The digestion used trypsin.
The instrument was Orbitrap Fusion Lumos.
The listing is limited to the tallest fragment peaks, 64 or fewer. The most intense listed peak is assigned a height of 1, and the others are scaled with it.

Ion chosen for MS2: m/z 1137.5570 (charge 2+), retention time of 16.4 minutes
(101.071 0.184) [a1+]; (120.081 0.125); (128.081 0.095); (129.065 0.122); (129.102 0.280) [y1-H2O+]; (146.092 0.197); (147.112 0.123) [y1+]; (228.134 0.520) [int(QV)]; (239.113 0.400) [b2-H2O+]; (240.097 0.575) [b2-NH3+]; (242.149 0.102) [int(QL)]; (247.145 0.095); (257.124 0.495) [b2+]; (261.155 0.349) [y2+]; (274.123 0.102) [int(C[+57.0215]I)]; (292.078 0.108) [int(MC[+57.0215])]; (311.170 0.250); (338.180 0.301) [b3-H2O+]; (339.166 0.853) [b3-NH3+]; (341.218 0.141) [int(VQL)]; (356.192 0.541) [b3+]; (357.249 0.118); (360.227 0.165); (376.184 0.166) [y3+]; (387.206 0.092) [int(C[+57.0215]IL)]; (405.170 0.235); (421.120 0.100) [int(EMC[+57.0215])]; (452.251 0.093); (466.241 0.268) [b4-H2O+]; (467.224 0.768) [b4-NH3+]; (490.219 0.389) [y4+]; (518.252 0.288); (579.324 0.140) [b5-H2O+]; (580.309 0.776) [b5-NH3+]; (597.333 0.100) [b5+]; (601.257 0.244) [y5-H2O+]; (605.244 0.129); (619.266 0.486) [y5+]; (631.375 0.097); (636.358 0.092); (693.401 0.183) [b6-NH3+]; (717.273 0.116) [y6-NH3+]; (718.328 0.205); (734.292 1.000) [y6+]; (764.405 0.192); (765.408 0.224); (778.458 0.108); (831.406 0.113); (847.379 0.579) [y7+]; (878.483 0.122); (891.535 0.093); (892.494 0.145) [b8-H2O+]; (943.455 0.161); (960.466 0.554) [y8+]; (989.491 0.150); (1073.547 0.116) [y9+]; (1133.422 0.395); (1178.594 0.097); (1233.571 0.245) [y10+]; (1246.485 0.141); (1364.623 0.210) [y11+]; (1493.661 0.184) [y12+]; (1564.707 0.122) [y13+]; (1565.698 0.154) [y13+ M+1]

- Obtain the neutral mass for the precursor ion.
  2273.099 Da [(m/z − 1.00728) × 2].

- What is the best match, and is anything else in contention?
  - QQVQLLAEMC[+57.0215]ILIDENDNK: very strong